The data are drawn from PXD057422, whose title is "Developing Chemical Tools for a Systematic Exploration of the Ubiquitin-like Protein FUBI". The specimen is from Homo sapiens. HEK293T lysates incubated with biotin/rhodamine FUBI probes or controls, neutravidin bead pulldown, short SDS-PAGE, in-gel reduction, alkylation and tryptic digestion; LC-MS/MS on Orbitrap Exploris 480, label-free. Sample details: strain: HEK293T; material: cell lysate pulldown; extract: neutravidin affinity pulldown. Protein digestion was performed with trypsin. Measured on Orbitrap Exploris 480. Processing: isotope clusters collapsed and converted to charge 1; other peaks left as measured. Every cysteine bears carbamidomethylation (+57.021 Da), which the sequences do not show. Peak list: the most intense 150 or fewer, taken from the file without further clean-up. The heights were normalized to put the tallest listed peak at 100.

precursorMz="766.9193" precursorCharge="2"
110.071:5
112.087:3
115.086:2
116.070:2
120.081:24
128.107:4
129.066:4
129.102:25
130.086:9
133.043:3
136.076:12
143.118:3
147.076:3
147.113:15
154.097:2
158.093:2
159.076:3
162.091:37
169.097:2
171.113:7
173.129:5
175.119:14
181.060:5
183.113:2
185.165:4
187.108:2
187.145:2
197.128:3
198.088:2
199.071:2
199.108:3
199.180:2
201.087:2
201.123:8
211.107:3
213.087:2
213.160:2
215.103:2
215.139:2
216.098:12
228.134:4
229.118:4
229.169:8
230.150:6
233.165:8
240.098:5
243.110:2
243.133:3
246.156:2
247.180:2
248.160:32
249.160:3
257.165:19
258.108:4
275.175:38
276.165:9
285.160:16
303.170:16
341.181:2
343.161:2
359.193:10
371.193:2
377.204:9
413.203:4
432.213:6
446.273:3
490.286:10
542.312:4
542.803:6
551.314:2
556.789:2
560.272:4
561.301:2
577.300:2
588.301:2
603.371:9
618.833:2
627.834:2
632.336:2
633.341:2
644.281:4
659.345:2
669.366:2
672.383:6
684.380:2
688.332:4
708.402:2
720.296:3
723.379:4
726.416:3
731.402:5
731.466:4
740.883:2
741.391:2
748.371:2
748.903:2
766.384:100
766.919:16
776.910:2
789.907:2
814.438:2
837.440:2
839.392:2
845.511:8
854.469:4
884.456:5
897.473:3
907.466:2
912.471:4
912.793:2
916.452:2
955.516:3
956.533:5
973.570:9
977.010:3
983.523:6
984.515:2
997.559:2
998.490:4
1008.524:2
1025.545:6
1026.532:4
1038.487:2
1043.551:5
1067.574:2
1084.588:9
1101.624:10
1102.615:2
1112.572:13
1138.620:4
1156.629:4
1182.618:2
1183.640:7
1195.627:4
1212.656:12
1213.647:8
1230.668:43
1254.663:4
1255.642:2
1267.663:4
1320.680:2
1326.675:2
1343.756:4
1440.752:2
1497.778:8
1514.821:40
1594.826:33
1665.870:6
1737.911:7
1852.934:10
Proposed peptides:
1. (ac)-FLEQQNKLLETK (0.85)
Calculated monoisotopic mass: 1531.8246 Da
Precursor mass error: -0.4 ppm
Bond coverage: 11 of 11
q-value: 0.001
Residues whose order the peaks leave open: none
Annotation:
| m/z | ion |
|---|---|
| 120.081 | imm. F |
| 129.102 | y1-H2O |
| 130.086 | y1-NH3 |
| 147.113 | y1 |
| 162.091 | a1 |
| 215.139 | int. LE-CO |
| 230.150 | y2-H2O |
| 240.098 | int. EQ-H2O |
| 243.110 | int. QN |
| 243.133 | int. LE |
| 248.160 | y2 |
| 258.108 | int. EQ |
| 275.175 | a2 |
| 285.160 | b2-H2O |
| 303.170 | b2 |
| 359.193 | y3-H2O |
| 371.193 | int. LEQ |
| 377.204 | y3 |
| 432.213 | b3 |
| 490.286 | y4 |
| 542.312 | y9-H2O 2+ |
| 542.803 | y9-NH3 2+ |
| 551.314 | y9 2+ |
| 560.272 | b4 |
| 603.371 | y5 |
| 672.383 | y11 2+ |
| 688.332 | b5 |
| 731.466 | y6 |
| 766.919 | p 2+ |
| 845.511 | y7 |
| 956.533 | y8-NH3 |
| 973.570 | y8 |
| 1025.545 | b8-H2O |
| 1026.532 | b8-NH3 |
| 1043.551 | b8 |
| 1101.624 | y9 |
| 1138.620 | b9-H2O |
| 1156.629 | b9 |
| 1212.656 | y10-H2O |
| 1230.668 | y10 |
| 1267.663 | b10-H2O |
| 1343.756 | y11 |